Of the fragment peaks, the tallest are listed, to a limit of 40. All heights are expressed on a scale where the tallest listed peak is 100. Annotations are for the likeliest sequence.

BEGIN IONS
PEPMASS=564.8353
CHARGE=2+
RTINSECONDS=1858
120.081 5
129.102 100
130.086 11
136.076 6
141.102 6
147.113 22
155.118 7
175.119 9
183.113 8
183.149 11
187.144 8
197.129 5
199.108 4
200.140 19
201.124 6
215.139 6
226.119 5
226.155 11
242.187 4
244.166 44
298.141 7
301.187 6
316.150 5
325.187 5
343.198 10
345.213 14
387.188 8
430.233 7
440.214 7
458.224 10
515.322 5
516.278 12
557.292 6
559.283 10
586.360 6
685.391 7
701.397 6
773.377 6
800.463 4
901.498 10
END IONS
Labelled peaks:
  147.113 y1 +K
  244.166 y2 +P
  345.213 y3 +T
  515.322 y5 +AV
  586.360 y6 +A
  901.498 y9 +DTV
  343.198 b3 +KVD
  685.391 b7
  129.102 y1-18
  130.086 y1-17
  226.155 y2-18
  325.187 b3-18
  298.141 VDT-18 internal
  316.150 VDT internal
  387.188 DTVA internal
Potential peptides:
- KVDTVAAVTPK 0.99
Modifications: none; Molecular formula: C50H89N13O16; Mass error: +0.9 ppm; Intensity explained: 59%; Cleavages seen: 8 of 10; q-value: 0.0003; Neutral mass: 1127.656 Da; Order not fixed by the main ion series: K1-V2, T4-V5

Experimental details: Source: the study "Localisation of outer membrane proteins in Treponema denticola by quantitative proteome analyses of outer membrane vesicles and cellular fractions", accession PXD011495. Sample origin: Treponema denticola ATCC 35405. Sample details: strain: ATCC 35405. The enzyme used for digestion was trypsin. MS/MS on Q Exactive, fragmentation by HCD.